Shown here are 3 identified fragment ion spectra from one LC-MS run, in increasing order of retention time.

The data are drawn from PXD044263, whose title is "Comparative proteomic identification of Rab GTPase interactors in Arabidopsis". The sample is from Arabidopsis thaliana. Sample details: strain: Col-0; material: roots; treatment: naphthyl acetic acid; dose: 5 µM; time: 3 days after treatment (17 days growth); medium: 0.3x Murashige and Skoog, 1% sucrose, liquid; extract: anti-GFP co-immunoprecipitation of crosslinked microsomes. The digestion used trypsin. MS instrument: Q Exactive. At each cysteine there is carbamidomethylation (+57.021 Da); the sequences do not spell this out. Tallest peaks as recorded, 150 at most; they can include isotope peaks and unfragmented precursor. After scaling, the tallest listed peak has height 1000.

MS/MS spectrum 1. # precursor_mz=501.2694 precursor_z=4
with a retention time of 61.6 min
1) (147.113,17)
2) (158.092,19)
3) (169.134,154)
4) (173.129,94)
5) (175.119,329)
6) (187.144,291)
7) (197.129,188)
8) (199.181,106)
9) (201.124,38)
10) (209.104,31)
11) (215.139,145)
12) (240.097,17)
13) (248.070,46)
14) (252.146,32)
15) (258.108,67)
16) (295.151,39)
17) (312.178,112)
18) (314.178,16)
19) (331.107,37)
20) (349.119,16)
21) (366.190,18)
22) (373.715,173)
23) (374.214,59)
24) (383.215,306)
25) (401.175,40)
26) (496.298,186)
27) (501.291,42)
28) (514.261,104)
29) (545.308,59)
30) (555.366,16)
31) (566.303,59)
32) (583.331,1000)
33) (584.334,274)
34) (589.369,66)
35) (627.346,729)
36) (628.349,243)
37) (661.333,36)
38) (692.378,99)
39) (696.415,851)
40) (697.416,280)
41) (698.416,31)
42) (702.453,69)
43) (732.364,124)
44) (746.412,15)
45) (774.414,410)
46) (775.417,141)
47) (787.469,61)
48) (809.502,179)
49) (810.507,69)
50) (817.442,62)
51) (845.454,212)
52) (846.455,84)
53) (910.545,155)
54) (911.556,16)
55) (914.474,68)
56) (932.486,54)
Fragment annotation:
175.119 y1
312.178 y2
383.215 y3
496.298 y4
583.331 y5
696.415 y6
809.502 y7
910.545 y8
627.346 b5
314.178 b5^2
774.414 b6
845.454 b7
932.486 b8
914.474 b16^2
158.092 y1-NH3
295.151 y2-NH3
366.190 y3-NH3
566.303 y5-NH3
199.181 a2
173.129 int. IS-CO
187.144 int. TI-CO
197.129 int. TI-H2O
201.124 int. IS
209.104 int. AH
215.139 int. TI
248.070 int. SC
331.107 int. SCT-H2O
349.119 int. SCT
401.175 int. RED
514.261 int. IRED
584.334 y5 M+1
628.349 b5 M+1
697.416 y6 M+1
698.416 y6 M+2
775.417 b6 M+1
810.507 y7 M+1
846.455 b7 M+1
911.556 y8 M+1
Matches:
- IIREDFASCTIISIAHR: very strong
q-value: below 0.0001

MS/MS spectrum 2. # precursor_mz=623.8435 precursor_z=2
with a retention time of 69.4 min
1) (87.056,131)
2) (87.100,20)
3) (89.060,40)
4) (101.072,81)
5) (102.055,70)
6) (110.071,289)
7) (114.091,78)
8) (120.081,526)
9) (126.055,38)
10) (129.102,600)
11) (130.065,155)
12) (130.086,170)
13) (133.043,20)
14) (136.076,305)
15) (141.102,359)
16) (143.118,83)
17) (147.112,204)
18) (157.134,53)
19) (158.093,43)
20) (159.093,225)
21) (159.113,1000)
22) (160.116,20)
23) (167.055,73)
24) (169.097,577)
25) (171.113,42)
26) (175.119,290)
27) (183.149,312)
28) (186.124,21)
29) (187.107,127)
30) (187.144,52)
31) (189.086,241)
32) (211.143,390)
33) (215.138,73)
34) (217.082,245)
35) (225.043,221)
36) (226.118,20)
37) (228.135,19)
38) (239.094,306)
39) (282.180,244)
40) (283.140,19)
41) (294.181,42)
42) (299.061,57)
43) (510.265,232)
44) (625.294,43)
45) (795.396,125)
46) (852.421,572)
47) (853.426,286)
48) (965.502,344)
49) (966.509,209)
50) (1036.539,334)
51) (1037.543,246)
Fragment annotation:
175.119 y1
510.265 y4
795.396 y7
852.421 y8
965.502 y9
1036.539 y10
211.143 b2
282.180 b3
158.093 y1-NH3
183.149 a2
228.135 int. LGG
120.081 imm. F
853.426 y8 M+1
966.509 y9 M+1
1037.543 y10 M+1
Matches:
- LPALGGLDFTSR: very strong
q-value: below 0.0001

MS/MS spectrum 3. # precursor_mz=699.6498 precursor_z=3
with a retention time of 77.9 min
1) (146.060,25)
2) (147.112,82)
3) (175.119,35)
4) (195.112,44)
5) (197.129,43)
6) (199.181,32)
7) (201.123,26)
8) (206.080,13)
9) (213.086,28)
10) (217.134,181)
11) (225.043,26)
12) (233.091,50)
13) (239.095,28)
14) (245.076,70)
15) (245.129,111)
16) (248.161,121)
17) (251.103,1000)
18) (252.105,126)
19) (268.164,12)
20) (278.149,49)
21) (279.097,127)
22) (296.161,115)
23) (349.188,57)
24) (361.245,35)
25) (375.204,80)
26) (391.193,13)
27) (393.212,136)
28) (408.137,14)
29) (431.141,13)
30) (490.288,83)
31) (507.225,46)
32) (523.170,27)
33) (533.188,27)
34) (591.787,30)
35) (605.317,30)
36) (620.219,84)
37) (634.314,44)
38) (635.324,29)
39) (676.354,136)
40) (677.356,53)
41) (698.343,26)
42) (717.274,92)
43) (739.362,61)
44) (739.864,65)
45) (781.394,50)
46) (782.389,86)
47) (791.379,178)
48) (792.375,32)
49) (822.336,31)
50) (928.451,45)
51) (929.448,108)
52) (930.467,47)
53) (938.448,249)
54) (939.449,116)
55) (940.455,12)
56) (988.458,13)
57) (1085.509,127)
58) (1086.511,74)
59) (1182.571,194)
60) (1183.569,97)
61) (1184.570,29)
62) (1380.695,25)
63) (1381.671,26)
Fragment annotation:
147.112 y1
248.161 y2
361.245 y3
490.288 y4
605.317 y5
676.354 y6
791.379 y7
938.448 y8
1085.509 y9
1182.571 y10
591.787 y10^2
739.362 y13^2
279.097 b2
408.137 b3
523.170 b4
620.219 b5
717.274 b6
251.103 a2
195.112 int. PP
213.086 int. DP
217.134 int. PF-CO
245.076 int. ED
245.129 int. PF
278.149 int. PPT-H2O
296.161 int. PPT
393.212 int. PPPT
431.141 int. DADE
507.225 int. PFFD
252.105 a2 M+1
677.356 y6 M+1
739.864 y13^2 M+1
792.375 y7 M+1
939.449 y8 M+1
940.455 y8 M+2
1086.511 y9 M+1
1183.569 y10 M+1
1184.570 y10 M+2
Matches:
- DYEDPPPTPFFDADELTK: very strong
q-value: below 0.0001